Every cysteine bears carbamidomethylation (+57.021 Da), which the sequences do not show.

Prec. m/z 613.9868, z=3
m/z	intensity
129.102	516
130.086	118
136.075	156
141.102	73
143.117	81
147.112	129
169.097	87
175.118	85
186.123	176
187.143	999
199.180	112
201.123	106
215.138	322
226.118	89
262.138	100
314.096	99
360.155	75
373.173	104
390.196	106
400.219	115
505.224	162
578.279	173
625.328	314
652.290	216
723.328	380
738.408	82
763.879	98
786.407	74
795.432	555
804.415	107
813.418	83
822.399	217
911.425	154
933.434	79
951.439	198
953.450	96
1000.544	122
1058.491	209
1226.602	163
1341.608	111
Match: TLVGKN[Deamidated]FKEVAFDQDK (confidence 95%)
Calculated mass: 1838.9414 Da
Precursor error: -1.6 ppm
Matched intensity: 62%
Cleavages seen: 11 of 15
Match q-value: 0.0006
Protein: Protein disulfide-isomerase (MEDL_49254, A0A8S3TYR7)
Position in protein: 367-382
Organism: Mytilus edulis
Measured neutral mass: 1838.939 Da
Order taken from the database: T1-L2, G4-N6, F7-K8
Annotated peaks: y1-H2O 129.10 | y1-NH3 130.09 | y1 147.11 | GK internal 186.12 | a2 187.14 | b2 215.14 | y2 262.14 | y3-NH3 373.17 | y3 390.20 | VGKN[Deamidated] internal 400.22 | y4 505.22 | y5 652.29 | y6 723.33 | y13 2+ 763.88 | y14-H2O 2+ 804.42 | y14 2+ 813.42 | y7 822.40 | y8-H2O 933.43 | y8 951.44 | b9-H2O 1000.54 | y10 1226.60

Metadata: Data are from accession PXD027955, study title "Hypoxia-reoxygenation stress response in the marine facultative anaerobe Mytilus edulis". The sample is from Mytilus edulis. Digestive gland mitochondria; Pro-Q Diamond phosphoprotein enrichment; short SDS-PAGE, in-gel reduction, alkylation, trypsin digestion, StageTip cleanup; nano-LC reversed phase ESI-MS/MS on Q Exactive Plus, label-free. Sample conditions: material: digestive gland mitochondria; extract: phosphoprotein enrichment; treatment: hypoxia-reoxygenation (10 min anoxia, 15 min reoxygenation). Peptides were generated by digestion with trypsin.